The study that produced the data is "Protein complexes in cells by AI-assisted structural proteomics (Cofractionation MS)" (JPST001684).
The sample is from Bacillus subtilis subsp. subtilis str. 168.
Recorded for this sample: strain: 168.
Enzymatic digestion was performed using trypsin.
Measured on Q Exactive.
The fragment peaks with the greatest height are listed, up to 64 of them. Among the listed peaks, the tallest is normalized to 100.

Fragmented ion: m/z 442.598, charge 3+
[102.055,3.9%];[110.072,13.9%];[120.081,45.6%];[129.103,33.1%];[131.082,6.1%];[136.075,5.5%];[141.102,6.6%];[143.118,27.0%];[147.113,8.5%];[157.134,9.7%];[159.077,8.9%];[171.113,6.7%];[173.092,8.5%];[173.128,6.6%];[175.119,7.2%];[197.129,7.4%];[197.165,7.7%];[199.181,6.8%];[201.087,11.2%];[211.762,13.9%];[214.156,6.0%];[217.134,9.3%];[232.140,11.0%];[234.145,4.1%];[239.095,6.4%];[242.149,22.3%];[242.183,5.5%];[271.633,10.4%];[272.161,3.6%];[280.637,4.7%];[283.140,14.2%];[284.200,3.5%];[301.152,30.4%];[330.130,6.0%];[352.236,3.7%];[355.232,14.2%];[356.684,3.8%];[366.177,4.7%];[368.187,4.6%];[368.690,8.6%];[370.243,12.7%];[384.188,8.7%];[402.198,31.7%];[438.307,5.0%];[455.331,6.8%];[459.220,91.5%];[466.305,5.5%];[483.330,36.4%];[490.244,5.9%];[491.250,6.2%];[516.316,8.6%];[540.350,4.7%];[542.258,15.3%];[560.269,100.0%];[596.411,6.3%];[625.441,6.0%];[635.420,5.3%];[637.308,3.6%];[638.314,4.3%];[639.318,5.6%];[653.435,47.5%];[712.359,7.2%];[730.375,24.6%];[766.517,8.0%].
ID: KLQLIGITGTN[Ammonia-loss]GK (0.75)
Observed mass: 1324.772 Da
Ion assignments:
129.103  y1-H2O
131.082  internal TG-CO
143.118  internal IG-CO
147.113  y1
159.077  internal TG
171.113  internal IG
214.156  internal LQ-CO
242.149  internal LQ
242.183  b2
271.633  y6-H2O++
272.161  internal GIT
280.637  y6++
283.140  y3-H2O
301.152  y3
352.236  b3-H2O
355.232  internal LQL
356.684  y8-H2O++
370.243  b3
384.188  y4-H2O
402.198  y4
455.331  a4
459.220  y5
466.305  b4-NH3
483.330  b4
542.258  y6-H2O
560.269  y6
596.411  b5
625.441  a6
635.420  b6-H2O
653.435  b6
712.359  y8-H2O
730.375  y8
766.517  b7